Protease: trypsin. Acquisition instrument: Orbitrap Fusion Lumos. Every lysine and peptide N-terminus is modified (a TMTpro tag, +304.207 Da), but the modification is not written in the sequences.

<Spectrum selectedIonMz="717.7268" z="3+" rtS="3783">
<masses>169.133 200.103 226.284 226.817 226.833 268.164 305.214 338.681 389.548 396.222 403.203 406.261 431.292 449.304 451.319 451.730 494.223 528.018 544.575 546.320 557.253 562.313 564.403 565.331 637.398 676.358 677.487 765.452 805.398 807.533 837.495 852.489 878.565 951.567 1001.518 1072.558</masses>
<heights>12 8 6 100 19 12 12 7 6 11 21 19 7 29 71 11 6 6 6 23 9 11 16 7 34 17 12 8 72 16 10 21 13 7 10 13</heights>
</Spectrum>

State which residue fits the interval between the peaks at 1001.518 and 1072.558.
Measured gap 71.040 versus residue mass 71.037: a match to alanine (A).

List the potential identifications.
EQNEPVAQVSQWK, 99%

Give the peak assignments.
805.40 b4, 451.32 y1, 637.40 y2, 852.49 y4, 406.26 a1, 676.36 b3, 1072.56 b7, 268.16 int PVA, 305.21 whole tag, 562.31 b2, 396.22 int PVAQ, 1001.52 b6, 200.10 int AQ, 765.45 y3, 951.57 y5

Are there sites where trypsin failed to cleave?
Missed cleavages: none.